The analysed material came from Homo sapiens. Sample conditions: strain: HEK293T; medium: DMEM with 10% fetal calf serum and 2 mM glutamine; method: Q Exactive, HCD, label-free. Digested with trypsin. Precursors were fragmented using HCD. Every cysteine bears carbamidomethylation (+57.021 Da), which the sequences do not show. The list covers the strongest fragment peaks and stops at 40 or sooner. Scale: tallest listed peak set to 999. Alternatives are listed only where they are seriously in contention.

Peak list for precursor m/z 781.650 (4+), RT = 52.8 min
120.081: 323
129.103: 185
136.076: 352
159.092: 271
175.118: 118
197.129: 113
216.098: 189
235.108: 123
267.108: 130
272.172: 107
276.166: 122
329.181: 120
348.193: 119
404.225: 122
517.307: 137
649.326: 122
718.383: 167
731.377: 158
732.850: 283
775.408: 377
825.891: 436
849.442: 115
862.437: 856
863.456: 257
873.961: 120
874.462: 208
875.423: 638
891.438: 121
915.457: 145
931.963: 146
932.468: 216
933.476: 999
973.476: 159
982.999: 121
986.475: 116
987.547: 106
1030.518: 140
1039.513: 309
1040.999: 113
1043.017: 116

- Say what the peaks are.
  175.118 is y1 +R, 276.166 is y2 +T, 404.225 is y3 +Q, 517.307 is y4 +L, 718.383 is y6 +NS, 775.408 is y7 +G, 862.437 is y8 +S, 933.476 is y9 +A, 1030.518 is b8, 732.850 is b12++, 825.891 is b13++ +W, 875.423 is b14++ +V, 931.963 is b15++ +L, 1039.513 is b17++ +TN, 915.457 is y9-H2O, 973.476 is b16-H2O++, 216.098 is TN internal, 329.181 is LTN internal, 120.081 is F immonium, 159.092 is W immonium, 932.468 is b15++ 13C

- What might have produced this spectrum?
  1. RKENCTLQFESAWVLTNIASGNSLQTR [99%]

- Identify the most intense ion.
  The ion y9 accounts for m/z 933.476: the last 9 residues (ASGNSLQTR), charge 1+.